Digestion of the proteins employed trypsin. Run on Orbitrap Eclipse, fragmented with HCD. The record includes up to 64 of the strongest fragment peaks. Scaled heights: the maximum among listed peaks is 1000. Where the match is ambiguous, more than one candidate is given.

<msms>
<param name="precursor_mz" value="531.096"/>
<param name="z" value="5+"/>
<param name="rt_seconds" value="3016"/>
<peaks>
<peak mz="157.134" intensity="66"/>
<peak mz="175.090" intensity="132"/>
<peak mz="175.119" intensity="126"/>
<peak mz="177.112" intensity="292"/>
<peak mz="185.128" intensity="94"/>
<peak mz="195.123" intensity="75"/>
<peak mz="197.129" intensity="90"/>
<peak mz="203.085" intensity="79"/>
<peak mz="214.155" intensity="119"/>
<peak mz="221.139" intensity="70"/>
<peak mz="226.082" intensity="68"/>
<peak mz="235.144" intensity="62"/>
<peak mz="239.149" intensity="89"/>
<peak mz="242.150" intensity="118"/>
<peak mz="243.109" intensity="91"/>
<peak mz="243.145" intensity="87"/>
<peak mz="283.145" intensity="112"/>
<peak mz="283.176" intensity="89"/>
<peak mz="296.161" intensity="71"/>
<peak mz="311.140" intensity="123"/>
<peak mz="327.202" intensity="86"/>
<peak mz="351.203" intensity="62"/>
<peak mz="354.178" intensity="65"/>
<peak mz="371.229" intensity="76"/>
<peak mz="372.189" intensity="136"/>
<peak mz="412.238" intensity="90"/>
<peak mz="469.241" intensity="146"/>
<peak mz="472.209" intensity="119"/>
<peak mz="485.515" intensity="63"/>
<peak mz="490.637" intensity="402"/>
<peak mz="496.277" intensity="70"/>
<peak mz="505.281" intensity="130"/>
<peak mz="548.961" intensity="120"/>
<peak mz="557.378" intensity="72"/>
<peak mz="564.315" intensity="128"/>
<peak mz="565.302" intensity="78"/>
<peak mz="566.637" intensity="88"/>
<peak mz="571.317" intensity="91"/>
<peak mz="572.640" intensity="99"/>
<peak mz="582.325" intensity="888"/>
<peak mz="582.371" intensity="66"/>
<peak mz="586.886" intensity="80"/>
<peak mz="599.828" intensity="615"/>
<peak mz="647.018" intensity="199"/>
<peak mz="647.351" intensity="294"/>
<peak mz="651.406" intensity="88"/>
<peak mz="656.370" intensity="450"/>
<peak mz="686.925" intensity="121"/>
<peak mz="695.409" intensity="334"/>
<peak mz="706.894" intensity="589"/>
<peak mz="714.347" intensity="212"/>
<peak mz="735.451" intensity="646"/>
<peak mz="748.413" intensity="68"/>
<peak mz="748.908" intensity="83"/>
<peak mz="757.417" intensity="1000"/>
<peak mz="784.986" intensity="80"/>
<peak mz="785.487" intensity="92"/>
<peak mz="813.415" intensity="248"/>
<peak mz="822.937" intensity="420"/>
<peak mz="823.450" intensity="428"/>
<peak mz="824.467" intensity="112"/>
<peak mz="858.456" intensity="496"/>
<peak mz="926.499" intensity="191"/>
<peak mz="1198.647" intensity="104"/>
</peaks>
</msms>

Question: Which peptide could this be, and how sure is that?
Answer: NKEPLIQIAMTTLGSKIVNKC(cam)HR
Confidence in the match: secure

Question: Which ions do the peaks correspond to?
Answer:
175.119	y1
472.209	y3
714.347	y5
813.415	y6
926.499	y7
571.317	y9(2+)
1198.647	y10
599.828	y10(2+)
656.370	y11(2+)
706.894	y12(2+)
757.417	y13(2+)
505.281	y13(3+)
822.937	y14(2+)
548.961	y14(3+)
858.456	y15(2+)
572.640	y15(3+)
243.145	b2
372.189	b3
469.241	b4
582.325	b5
695.409	b6
412.238	b7(2+)
748.413	y13-18(2+)
748.908	y13-17(2+)
354.178	b3-18
564.315	b5-18
565.302	b5-17
157.134	int. IA-28
175.090	int. AM-28
185.128	int. IA
203.085	int. AM
214.155	int. IQ-28
242.150	int. IQ
327.202	int. IVN

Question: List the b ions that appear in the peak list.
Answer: b2, b3, b4, b5, b6 and b7.

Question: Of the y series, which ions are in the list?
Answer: y1, y3, y5, y6, y7, y9, y10, y11, y12, y13, y14 and y15.